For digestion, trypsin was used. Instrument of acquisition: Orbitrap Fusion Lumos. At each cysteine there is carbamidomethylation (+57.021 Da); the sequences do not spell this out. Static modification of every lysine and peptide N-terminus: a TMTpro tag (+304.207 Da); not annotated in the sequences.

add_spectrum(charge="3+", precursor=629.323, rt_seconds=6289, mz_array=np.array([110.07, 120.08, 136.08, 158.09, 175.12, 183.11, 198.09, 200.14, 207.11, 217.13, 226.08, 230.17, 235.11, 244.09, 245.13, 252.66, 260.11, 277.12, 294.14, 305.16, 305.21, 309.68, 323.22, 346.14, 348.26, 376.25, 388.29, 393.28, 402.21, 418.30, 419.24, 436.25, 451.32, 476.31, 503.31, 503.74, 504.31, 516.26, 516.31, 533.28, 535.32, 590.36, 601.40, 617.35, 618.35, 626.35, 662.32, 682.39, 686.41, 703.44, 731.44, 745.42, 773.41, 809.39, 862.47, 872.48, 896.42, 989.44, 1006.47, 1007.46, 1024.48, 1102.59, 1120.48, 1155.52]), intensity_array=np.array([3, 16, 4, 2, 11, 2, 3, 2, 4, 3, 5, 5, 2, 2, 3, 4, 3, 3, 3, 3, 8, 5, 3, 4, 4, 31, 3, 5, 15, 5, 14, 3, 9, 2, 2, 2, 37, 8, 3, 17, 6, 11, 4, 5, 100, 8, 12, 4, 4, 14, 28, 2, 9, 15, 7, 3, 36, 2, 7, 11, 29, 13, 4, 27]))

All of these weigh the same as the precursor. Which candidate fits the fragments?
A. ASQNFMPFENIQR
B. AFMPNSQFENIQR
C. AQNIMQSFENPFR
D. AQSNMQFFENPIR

Option C, AQNIMQSFENPFR.

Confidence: 0.99
What each peak is: {"120.08": "F immonium", "158.09": "y1-NH3", "175.12": "y1", "207.11": "internal SF-CO", "217.13": "internal PF-CO", "226.08": "internal EN-H2O", "235.11": "internal SF", "244.09": "internal EN", "245.13": "internal PF", "260.11": "internal MQ", "277.12": "internal FE", "305.16": "y2-NH3", "305.21": "intact tag", "348.26": "a1", "376.25": "b1", "402.21": "y3-NH3", "419.24": "y3", "476.31": "a2", "503.74": "y8-H2O^2", "504.31": "b2", "516.26": "y4-NH3", "533.28": "y4", "590.36": "a3", "618.35": "b3", "662.32": "y5", "703.44": "a4", "731.44": "b4", "809.39": "y6", "862.47": "b5", "896.42": "y7", "1006.47": "y8-H2O", "1007.46": "y8-NH3", "1024.48": "y8", "1155.52": "y9"}